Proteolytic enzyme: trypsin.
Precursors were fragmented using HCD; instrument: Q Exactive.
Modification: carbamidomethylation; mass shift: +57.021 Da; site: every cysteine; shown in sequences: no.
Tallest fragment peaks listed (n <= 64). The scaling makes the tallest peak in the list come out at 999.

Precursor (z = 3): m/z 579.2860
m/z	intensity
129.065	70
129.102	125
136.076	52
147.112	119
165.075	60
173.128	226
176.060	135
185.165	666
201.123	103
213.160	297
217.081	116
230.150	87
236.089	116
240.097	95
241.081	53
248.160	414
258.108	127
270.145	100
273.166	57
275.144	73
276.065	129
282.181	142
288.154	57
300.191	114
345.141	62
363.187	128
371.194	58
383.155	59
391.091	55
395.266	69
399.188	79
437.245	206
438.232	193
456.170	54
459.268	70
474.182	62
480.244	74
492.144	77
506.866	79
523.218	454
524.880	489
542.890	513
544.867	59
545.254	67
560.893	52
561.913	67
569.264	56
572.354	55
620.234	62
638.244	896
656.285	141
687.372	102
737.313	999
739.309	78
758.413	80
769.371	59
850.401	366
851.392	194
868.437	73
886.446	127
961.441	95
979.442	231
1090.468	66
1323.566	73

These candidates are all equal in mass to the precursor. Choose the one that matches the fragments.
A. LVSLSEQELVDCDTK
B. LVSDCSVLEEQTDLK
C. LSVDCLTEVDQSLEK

A. Ion types: b and y; matched: 12 for A, 3 for B and 3 for C.

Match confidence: near certain
Peak annotations: y1-H2O+ at 129.102 | y1+ at 147.112 | int(SL-CO) at 173.128 | a2+ at 185.165 | int(SL) at 201.123 | b2+ at 213.160 | int(SE) at 217.081 | y2-H2O+ at 230.150 | int(EQ-H2O) at 240.097 | y2+ at 248.160 | int(EQ) at 258.108 | int(SLS-H2O) at 270.145 | int(DC) at 276.065 | b3-H2O+ at 282.181 | int(SLS) at 288.154 | b3+ at 300.191 | int(SEQ) at 345.141 | y3+ at 363.187 | int(QEL) at 371.194 | int(DCD) at 391.091 | b4-H2O+ at 395.266 | int(SEQE) at 474.182 | y4+ at 523.218 | y9-H2O++ at 545.254 | y5-H2O+ at 620.234 | y5+ at 638.244 | y6+ at 737.313 | y7+ at 850.401 | b8-H2O+ at 868.437 | b8+ at 886.446 | y8+ at 979.442 | y9-NH3+ at 1090.468 | y11+ at 1323.566